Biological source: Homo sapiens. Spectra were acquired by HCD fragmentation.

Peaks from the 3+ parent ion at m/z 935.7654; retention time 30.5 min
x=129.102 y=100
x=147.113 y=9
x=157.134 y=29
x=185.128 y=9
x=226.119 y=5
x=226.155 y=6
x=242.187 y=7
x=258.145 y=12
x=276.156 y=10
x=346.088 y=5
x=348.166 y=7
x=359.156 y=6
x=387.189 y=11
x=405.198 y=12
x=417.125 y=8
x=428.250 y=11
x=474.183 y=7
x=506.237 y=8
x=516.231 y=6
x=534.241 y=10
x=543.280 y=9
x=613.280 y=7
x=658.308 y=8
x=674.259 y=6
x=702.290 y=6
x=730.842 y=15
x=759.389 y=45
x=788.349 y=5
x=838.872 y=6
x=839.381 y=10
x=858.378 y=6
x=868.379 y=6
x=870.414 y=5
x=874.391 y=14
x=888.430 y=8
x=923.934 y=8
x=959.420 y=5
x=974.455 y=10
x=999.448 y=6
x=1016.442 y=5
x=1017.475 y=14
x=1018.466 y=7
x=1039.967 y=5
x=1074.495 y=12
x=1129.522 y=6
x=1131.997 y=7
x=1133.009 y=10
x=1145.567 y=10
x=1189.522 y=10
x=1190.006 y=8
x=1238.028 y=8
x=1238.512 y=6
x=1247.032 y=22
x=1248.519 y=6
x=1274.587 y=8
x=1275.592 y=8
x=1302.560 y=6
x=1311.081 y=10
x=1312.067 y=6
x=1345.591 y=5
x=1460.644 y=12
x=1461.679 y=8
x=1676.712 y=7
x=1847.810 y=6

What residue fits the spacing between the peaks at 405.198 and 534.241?
A residue mass of 129.043, that of glutamate (E), matches the observed gap of 129.043.

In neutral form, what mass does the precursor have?
2804.274 Da [(m/z − 1.00728) × 3].

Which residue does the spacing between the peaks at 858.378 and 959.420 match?
The gap is 101.042, which matches threonine (T), residue mass 101.048.

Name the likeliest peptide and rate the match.
ALKDDDAETGLTDGEEKEEPKEEEK
Est. probability: 0.99

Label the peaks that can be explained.
  147.113 y1
  276.156 y2
  405.198 y3
  534.241 y4
  759.389 y6
  888.430 y7
  1017.475 y8
  1145.567 y9
  730.842 y12++
  788.349 y13++
  838.872 y14++
  923.934 y16++
  974.455 y17++
  1074.495 y19++
  1131.997 y20++
  1189.522 y21++
  1247.032 y22++
  1311.081 y23++
  874.391 y23+++
  185.128 b2
  428.250 b4
  543.280 b5
  658.308 b6
  858.378 b8
  959.420 b9
  1016.442 b10
  1129.522 b11
  129.102 y1-H2O
  258.145 y2-H2O
  387.189 y3-H2O
  516.231 y4-H2O
  870.414 y7-H2O
  999.448 y8-H2O
  1238.028 y22-H2O++
  1238.512 y22-NH3++
  1302.560 y23-NH3++
  157.134 a2
  226.155 int(PK)
  242.187 int(LK)
  346.088 int(DDD)
  359.156 int(KDD)
  417.125 int(DDDA)
  474.183 int(KDDD)
  613.280 int(PKEEE)
  839.381 y14++ iso1